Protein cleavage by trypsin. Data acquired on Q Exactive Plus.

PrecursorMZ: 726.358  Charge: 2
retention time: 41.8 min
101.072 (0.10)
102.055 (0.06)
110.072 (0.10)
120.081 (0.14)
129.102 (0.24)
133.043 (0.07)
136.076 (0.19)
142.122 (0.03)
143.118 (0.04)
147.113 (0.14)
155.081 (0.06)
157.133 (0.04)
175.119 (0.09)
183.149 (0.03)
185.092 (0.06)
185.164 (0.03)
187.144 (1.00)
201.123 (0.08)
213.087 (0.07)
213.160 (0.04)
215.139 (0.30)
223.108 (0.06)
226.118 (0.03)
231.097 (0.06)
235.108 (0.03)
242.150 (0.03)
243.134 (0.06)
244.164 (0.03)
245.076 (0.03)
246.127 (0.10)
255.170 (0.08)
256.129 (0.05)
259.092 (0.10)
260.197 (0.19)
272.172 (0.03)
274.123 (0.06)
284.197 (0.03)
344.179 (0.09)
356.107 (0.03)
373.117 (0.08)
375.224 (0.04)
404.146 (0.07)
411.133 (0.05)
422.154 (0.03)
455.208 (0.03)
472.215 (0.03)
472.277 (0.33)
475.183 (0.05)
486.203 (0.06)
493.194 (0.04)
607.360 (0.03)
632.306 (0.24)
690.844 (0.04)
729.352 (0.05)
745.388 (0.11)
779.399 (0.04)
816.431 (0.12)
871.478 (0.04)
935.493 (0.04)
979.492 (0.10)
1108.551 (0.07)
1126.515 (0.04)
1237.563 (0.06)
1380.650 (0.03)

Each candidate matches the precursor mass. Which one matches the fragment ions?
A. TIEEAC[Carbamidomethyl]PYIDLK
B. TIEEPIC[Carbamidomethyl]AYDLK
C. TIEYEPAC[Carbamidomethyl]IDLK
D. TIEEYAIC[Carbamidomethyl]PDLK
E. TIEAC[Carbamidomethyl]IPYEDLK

TIEEYAIC[Carbamidomethyl]PDLK, choice D.

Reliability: 99%
Annotation: {"102.055": "immonium E", "129.102": "y1-H2O", "133.043": "immonium C(cam)", "136.076": "immonium Y", "147.113": "y1", "185.092": "internal-PD-CO", "187.144": "a2", "213.087": "internal-PD", "215.139": "b2", "231.097": "internal-EE-CO", "235.108": "internal-YA", "243.134": "internal-IE", "246.127": "internal-IC[Carbamidomethyl]-CO", "259.092": "internal-EE", "260.197": "y2", "274.123": "internal-IC[Carbamidomethyl]", "344.179": "b3", "373.117": "internal-C[Carbamidomethyl]PD", "375.224": "y3", "404.146": "internal-EEY-H2O", "422.154": "internal-EEY", "455.208": "b4-H2O", "472.277": "y4", "486.203": "internal-IC[Carbamidomethyl]PD", "493.194": "internal-EEYA", "632.306": "y5", "745.388": "y6", "816.431": "y7", "979.492": "y8", "1237.563": "y10"}